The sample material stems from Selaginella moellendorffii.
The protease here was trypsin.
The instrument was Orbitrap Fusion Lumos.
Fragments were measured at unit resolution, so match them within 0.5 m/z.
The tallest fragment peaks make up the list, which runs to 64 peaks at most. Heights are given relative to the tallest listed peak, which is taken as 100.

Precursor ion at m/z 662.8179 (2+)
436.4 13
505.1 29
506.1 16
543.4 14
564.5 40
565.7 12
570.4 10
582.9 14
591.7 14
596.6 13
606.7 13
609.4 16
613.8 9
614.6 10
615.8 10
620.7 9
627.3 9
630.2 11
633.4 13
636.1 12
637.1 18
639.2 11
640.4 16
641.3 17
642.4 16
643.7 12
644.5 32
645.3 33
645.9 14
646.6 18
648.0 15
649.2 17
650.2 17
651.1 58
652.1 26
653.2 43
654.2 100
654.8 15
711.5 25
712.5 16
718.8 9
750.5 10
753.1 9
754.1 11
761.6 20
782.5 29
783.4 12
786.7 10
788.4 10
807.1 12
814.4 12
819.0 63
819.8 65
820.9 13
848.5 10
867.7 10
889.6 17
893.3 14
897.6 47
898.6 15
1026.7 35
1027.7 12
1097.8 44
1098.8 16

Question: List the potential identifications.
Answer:
1. INAEDAFQNFR (confidence 99%)

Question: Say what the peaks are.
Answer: 436.4 y3, 564.5 y4, 711.5 y5, 782.5 y6, 897.6 y7, 1026.7 y8, 1097.8 y9, 606.7 y10++, 543.4 b5, 614.6 b6, 889.6 b8, 654.2 parent-H2O++, 565.7 y4 13C, 783.4 y6 13C, 898.6 y7 13C, 1027.7 y8 13C, 1098.8 y9 13C